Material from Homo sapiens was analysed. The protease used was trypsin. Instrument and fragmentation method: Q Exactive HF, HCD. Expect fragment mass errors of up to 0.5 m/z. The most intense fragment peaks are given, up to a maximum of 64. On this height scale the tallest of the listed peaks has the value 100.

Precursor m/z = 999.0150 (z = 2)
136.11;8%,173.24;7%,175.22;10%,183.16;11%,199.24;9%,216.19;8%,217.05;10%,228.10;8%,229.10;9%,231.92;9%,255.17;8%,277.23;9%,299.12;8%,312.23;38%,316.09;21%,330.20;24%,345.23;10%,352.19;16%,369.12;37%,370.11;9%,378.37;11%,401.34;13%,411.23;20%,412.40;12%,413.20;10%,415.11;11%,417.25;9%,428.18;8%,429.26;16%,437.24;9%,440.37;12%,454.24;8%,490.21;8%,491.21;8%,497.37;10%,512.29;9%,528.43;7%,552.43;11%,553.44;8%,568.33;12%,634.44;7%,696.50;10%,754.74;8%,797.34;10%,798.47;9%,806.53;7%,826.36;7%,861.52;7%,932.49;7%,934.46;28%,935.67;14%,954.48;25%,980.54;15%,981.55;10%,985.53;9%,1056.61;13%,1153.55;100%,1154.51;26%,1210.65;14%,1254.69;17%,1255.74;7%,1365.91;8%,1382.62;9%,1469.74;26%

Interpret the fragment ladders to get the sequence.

With a charge of 2+, the precursor at m/z 999.0150 amounts to 1996.015 Da as a neutral molecule.

y series, C-terminal residue first, counted from water plus a proton (19.018):
y1 175.22: +156.20 = R
y3 369.12: +193.90 = a gap consistent with G + H, or P + P
y4 440.37: +71.25 = A
y5 497.37: +57.00 = G
y6 568.33: +70.96 = A
y7 696.50: +128.17 = K/Q
y8 797.34: +100.84 = T
y10 985.53: +188.19 = a gap consistent with G + M, or S + T
y11 1056.61: +71.08 = A
y12 1153.55: +96.94 = P
y13 1254.69: +101.14 = T
y14 1382.62: +127.93 = K/Q
y15 1469.74: +87.12 = S
Gap between the last y ion and the whole peptide (MH+): 527.28 = residues left unassigned

Series: b; read from: N-terminus; start: a proton (1.007):
b(n) 330.20: +329.19 = residues left unassigned
b(n) 429.26: +99.06 = V
b(n) 528.43: +99.17 = V

These singly charged ions give only part of the sequence: <gap 329.19>VVS(K/Q)TPA<gap 188.19>T(K/Q)AGA<gap 193.90>R.

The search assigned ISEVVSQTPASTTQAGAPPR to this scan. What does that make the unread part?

329.19 Da is ISE, whose residues add up to 329.159.
188.19 Da is ST, whose residues add up to 188.080.
193.90 Da is PP, whose residues add up to 194.106.
Whole peptide: calculated 1996.023 Da, measured 1996.015.

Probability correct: 99%
Identified fragments: 175.22: y1, 369.12: y3, 440.37: y4, 497.37: y5, 568.33: y6, 696.50: y7, 797.34: y8, 985.53: y10, 1056.61: y11, 1153.55: y12, 1254.69: y13, 1382.62: y14, 1469.74: y15, 330.20: b3, 429.26: b4, 528.43: b5, 255.17: y2-NH3, 352.19: y3-NH3, 183.16: b2-H2O, 312.23: b3-H2O, 411.23: b4-H2O, 826.36: b8-H2O, 173.24: a2, 401.34: a4, 370.11: y3 isotope, 1154.51: y12 isotope, 1255.74: y13 isotope